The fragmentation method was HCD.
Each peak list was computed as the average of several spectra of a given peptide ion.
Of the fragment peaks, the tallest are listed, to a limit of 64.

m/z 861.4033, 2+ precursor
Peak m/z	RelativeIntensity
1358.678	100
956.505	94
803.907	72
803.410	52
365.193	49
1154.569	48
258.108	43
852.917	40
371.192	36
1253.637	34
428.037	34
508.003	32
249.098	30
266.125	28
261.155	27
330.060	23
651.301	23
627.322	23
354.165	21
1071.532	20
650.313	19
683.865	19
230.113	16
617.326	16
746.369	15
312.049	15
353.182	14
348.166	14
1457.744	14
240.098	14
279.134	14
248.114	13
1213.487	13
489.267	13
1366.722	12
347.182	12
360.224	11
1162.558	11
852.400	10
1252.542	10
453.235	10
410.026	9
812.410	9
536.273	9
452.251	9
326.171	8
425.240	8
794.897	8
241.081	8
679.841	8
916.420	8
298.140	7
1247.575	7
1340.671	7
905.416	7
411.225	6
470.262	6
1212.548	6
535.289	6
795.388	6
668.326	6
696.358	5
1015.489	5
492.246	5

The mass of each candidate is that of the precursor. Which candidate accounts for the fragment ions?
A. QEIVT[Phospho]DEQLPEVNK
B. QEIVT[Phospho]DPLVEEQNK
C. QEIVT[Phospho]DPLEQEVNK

Candidate C, QEIVT[Phospho]DPLEQEVNK. Matched b and y ions stand at 10 for A, 9 for B and 12 for C.

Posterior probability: 99%
Interpreted peaks:
| m/z | ion |
|---|---|
| 956.505 | y8 |
| 1154.569 | y10-98 |
| 258.108 | b2 |
| 371.192 | b3 |
| 1253.637 | y11-98 |
| 261.155 | y2 |
| 627.322 | y11-98(2+) |
| 354.165 | b3-17 |
| 1071.532 | y9 |
| 683.865 | y12-98(2+) |
| 230.113 | a2 |
| 617.326 | y5 |
| 746.369 | y6 |
| 353.182 | b3-18 |
| 240.098 | b2-18 |
| 489.267 | y4 |
| 1366.722 | y12-98 |
| 360.224 | y3 |
| 852.400 | parent-18(2+) |
| 1252.542 | y10 |
| 453.235 | b4-17 |
| 812.410 | parent-98(2+) |
| 536.273 | y9(2+) |
| 452.251 | b4-18 |
| 326.171 | int DPL |
| 241.081 | b2-17 |
| 470.262 | b4 |
| 668.326 | b6-98 |
| 696.358 | int PLEQEV |